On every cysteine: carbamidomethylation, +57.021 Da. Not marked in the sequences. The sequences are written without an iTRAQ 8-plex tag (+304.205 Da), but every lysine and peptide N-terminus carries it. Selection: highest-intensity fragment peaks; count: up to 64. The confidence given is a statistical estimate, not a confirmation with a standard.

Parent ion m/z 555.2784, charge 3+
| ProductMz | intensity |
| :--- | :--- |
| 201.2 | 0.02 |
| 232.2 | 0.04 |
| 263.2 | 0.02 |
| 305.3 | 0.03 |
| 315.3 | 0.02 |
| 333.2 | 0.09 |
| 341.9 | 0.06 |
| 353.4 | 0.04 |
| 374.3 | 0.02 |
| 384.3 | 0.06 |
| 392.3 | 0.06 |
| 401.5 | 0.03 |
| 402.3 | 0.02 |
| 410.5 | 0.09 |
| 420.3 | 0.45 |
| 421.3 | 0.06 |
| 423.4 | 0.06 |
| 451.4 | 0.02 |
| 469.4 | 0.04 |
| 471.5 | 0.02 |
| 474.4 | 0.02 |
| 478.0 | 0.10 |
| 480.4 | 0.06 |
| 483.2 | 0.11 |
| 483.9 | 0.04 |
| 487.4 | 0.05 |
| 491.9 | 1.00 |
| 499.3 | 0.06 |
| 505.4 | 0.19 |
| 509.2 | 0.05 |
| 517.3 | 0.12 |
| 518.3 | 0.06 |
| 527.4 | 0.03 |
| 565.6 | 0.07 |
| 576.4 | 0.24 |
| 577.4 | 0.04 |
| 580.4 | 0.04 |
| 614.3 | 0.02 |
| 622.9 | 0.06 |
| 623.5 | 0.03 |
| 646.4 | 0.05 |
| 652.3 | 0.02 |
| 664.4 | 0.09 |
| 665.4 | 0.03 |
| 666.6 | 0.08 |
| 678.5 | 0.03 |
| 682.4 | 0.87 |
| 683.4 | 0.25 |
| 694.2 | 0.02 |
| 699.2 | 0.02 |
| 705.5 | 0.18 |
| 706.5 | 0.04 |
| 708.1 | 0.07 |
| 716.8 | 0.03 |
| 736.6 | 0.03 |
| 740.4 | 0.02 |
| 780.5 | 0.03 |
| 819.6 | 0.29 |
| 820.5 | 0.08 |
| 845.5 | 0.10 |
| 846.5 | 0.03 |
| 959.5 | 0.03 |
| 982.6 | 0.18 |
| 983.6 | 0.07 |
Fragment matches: y2 +GR at 232.2 | y3 +T at 333.2 | y4 +S at 420.3 | y6 +FD at 682.4 | y6 2+ at 341.9 | y7 +Y at 845.5 | y7 2+ at 423.4 | y8 +N at 959.5 | y8 2+ at 480.4 | y10 2+ +AE at 580.4 | b1 +S at 392.3 | b2 +L at 505.4 | b3 +A at 576.4 | b4 +E at 705.5 | b5 +N at 819.6 | b5 2+ at 410.5 | b6 +Y at 982.6 | b6 2+ at 491.9 | b8 2+ +FD at 622.9 | y3-H2O at 315.3 | y5-H2O at 517.3 | y6-H2O at 664.4 | b2-H2O at 487.4 | y4 iso1 at 421.3 | b3 iso1 at 577.4 | y6-H2O iso1 at 665.4 | y6 iso1 at 683.4 | b4 iso1 at 706.5 | b5 iso1 at 820.5 | y7 iso1 at 846.5 | b6 iso1 at 983.6
Likeliest peptide: SLAENYFDSTGR 99%
Chemical formula: C65[13C]7H110N19[15N]O25; Precursor error: -1.3 ppm; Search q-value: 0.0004; From protein: Glutathione S-transferase LANCL1 (Lancl1, Q9QX69); Residues: 16-27; Measured neutral mass: 1662.813 Da; Residues whose order the peaks leave open: F7-D8, G11-R12

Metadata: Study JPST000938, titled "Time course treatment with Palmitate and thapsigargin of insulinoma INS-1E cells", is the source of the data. Biological source: Rattus rattus. Conditions of this sample: material: INS-1E insulinoma cells; strain: INS-1E. enzyme=trypsin. Run on LTQ Orbitrap Velos, fragmented with CID. The fragment scans are low resolution (about ±0.5 m/z).